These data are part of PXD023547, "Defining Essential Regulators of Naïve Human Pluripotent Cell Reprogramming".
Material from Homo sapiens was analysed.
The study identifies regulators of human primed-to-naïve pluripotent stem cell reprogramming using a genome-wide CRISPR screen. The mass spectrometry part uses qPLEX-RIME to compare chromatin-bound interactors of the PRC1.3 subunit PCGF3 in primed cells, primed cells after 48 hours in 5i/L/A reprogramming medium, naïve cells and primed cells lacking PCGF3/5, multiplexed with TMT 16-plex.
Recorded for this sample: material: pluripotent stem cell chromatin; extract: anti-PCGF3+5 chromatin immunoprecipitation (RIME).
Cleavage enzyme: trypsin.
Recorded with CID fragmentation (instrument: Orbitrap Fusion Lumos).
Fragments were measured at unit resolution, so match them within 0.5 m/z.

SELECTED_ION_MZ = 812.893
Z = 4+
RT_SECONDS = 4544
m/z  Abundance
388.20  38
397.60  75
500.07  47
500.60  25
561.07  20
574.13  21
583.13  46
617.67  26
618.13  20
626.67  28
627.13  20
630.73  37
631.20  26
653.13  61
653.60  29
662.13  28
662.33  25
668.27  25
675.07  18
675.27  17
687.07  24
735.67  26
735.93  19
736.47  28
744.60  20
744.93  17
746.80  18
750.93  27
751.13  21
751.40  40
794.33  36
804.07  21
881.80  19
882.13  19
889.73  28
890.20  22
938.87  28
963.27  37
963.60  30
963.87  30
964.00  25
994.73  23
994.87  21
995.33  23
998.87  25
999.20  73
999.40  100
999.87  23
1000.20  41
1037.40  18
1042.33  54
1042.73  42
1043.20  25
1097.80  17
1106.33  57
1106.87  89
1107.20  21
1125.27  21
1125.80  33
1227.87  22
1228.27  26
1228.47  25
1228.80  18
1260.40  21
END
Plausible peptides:
1. [TMTpro]-FNK[Succinyl]DQQSAFYEILNM[Oxidation]PNLNEEQR, fairly high
Elemental formula: C135[13C]7H215N35[15N]2O48S | Calculated monoisotopic mass: 3247.5416 Da | Bonds covered: 12 of 22 | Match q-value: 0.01 | Protein: Immunoglobulin G-binding protein A (spa, P38507) | Residues: 100-122 | Species: Staphylococcus aureus | Neutral mass: 3247.543 Da | Order not fixed by the main ion series: F1-K3, D4-Q5, Y10-E11, N14-M15, P16-L18, E20-R23
Peak assignments: 397.60 (b3^2+) | 561.07 (y4) | 583.13 (b6^2+) | 626.67 (b7^2+) | 630.73 (y10^2+) | 662.33 (b8^2+) | 675.07 (y5) | 735.93 (b9^2+) | 794.33 (b3) | 882.13 (b11^2+) | 890.20 (y14^2+) | 938.87 (b12^2+) | 963.27 (y15^2+) | 995.33 (b13^2+) | 998.87 (y16^2+) | 999.40 (y8) | 1037.40 (b5) | 1042.33 (y17^2+) | 1106.87 (y18^2+) | 1125.80 (b15^2+) | 1228.27 (y20^2+) | 1260.40 (y10)